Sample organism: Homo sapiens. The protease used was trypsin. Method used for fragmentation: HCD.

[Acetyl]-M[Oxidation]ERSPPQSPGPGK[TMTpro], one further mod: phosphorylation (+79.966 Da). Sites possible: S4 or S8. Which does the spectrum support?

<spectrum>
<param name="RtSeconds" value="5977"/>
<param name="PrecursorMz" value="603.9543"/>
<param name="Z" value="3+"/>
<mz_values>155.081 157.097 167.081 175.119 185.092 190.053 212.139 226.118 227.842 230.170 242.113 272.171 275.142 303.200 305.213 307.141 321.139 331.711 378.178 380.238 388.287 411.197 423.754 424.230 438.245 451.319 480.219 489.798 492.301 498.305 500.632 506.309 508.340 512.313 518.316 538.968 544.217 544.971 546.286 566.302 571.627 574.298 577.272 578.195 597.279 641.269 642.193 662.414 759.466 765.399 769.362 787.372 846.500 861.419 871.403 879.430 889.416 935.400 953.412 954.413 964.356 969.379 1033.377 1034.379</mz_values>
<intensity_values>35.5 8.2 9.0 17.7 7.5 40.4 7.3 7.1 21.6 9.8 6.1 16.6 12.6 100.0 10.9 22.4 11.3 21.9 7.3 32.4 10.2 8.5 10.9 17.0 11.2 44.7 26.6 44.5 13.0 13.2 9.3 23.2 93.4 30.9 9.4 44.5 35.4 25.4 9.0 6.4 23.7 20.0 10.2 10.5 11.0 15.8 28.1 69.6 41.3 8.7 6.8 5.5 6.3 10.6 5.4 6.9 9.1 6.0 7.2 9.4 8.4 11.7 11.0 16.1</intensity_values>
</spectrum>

The evidence from y6(2+) at 423.754, b4 at 642.193 and b7 at 964.356 fits S4 and not S8. S4 is the site: [Acetyl]-M[Oxidation]ERS[Phospho]PPQSPGPGK[TMTpro].

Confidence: secure
Assigned peaks: 303.200 [y3(2+)], 508.340 [y2], 662.414 [y4], 451.319 [y1], 759.466 [y5], 190.053 [b1], 155.081 [internal-PG], 544.217 [b4-H3PO4], 380.238 [y5(2+)], 642.193 [b4], 331.711 [y4(2+)], 641.269 [b5-H3PO4], 321.139 [b5-H3PO4(2+)], 1033.377 [b8-H2O], 423.754 [y6(2+)], 305.213 [cleaved tag], 578.195 [b4-CH4SO], 167.081 [internal-SP-H2O], 411.197 [b3-CH4SO], 964.356 [b7], 157.097 [internal-SP-CO], 185.092 [internal-SP], 953.412 [b8-H3PO4], 226.118 [internal-PQ], 846.500 [y6], 242.113 [internal-SPG]